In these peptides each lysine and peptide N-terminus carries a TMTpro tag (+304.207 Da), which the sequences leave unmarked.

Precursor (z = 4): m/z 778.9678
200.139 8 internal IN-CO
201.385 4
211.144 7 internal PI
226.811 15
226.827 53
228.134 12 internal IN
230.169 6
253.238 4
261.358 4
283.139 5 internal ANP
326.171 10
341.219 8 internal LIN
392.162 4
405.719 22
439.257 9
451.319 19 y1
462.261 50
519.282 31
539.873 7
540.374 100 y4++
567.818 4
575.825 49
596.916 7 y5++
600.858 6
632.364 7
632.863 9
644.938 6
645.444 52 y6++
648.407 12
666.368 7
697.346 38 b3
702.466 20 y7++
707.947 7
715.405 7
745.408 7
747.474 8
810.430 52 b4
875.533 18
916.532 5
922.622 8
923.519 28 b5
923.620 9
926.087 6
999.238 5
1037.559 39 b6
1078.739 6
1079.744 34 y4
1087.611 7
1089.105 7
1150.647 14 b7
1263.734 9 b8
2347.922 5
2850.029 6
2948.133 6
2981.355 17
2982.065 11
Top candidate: YNDLINLLFVEANPIPVKK
Confidence in the match: very strong
Not ruled out: none in contention
PTMs: only the fixed ones
Mass error: -3.1 ppm
Intensity explained: 49%
Bond coverage: 11 of 18
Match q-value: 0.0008
Protein: 4-hydroxy-tetrahydrodipicolinate synthase (dapA, Q6MRM9)
Neutral mass: 3111.842 Da
Order not fixed by the main ion series: Y1-D3, F9-A12, P16-K18

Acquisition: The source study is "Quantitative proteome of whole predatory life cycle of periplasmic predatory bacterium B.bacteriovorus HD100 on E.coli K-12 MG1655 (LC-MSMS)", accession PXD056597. In terms of species, the sample is from Bdellovibrio bacteriovorus HD100. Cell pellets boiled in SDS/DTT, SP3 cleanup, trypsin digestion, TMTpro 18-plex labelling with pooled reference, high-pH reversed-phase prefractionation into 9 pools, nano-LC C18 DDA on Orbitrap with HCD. The sample: strain: HD100 and K-12 MG1655; material: cell pellet; genotype: wild type; medium: Ca/HEPES buffer. Proteins were proteolysed with trypsin. MS instrument: Orbitrap Fusion Lumos.